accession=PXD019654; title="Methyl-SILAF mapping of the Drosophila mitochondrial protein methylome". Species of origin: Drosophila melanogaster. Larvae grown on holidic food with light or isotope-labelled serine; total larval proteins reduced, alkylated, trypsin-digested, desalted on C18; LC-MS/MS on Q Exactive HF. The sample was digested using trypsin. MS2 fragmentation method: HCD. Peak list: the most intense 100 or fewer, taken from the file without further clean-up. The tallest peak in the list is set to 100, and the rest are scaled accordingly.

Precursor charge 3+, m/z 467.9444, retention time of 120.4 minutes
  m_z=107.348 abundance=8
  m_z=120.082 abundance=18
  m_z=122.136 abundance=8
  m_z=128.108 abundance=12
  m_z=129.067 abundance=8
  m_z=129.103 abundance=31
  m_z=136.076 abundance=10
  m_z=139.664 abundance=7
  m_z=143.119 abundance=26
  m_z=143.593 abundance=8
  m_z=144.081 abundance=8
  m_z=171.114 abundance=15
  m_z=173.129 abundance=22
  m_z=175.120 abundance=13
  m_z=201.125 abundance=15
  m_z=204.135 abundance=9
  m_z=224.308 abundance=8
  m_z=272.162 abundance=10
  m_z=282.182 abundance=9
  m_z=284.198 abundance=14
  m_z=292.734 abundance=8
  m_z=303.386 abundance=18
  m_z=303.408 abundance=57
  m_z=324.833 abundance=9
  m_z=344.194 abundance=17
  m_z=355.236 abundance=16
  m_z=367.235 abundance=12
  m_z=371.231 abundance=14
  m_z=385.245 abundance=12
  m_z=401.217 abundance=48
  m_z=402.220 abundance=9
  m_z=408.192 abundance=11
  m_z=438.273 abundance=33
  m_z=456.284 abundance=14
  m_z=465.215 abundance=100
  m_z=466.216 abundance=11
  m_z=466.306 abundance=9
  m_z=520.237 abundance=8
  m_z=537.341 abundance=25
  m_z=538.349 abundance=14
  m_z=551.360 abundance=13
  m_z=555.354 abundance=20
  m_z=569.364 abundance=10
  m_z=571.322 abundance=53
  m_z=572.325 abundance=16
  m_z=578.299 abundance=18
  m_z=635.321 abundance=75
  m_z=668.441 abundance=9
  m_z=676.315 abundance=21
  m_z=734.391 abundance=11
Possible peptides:
1) VTVALALVGIGGM[Oxidation]GK (prob. 99%)
Elemental formula: C62H112N16O18S
Theoretical neutral mass: 1400.8061 Da
Backbone bonds with an ion: 9 of 14
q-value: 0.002
Protein: Cytochrome c oxidase subunit 7A, mitochondrial (COX7A, Q9VHS2)
Location: 64-78
Species: Drosophila melanogaster
Residues whose order the peaks leave open: V1-T2, V3-A4, L5-A6, G12-M13, G14-K15
Marked peaks: [(129.10, "y_1-H2O"), (173.13, "a_2"), (201.13, "b_2"), (204.14, "y_2"), (272.16, "int(TVA)"), (282.18, "b_3-H2O"), (284.20, "int(VAL)"), (344.19, "y_4-CH4SO"), (355.24, "int(VALA)"), (371.23, "b_4"), (385.25, "int(TVAL)"), (401.22, "y_5-CH4SO"), (402.22, "y_5-CH4SO 13C"), (408.19, "y_4"), (465.22, "y_5"), (466.22, "y_5 13C"), (466.31, "b_5-H2O"), (537.34, "b_6-H2O"), (538.35, "b_6-H2O 13C"), (555.35, "b_6"), (571.32, "y_7-CH4SO"), (572.33, "y_7-CH4SO 13C"), (578.30, "y_6"), (635.32, "y_7"), (668.44, "b_7"), (734.39, "y_8")]